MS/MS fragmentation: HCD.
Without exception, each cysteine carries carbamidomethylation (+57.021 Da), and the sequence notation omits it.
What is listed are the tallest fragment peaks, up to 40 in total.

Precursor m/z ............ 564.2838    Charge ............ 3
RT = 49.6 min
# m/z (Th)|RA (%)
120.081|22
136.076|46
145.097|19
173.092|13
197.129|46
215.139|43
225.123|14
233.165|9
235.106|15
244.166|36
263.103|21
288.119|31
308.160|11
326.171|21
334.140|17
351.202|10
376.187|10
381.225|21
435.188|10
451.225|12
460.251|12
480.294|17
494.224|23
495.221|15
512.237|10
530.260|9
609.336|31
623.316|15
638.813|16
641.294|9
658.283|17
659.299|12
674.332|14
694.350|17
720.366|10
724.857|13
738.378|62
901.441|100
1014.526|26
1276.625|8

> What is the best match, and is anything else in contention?
ELTADFLYEEVHPK
How sure: confident, 99%
Other contenders: none found

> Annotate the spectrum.
901.441	y7
738.378	y6
136.076	imm. Y
215.139	a2
244.166	y2
609.336	y5
288.119	int(TAD)
1014.526	y8
120.081	imm. F
326.171	b3-H2O
263.103	int(DF)
381.225	y3
145.097	int(TA-CO)
334.140	int(ADF)
480.294	y4
638.813	y10++
235.106	int(DF-CO)
495.221	int(EEVH)
225.123	b2-H2O
674.332	y11++
173.092	int(TA)
724.857	y12++
659.299	b6-H2O
451.225	y7++
720.366	y6-H2O
512.237	b5-H2O
376.187	int(DFL)
435.188	int(TADF)
1276.625	y10

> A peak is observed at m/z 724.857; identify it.
m/z 724.857 is assigned as y12++, that is, the last 12 residues (TADFLYEEVHPK), charge 2+.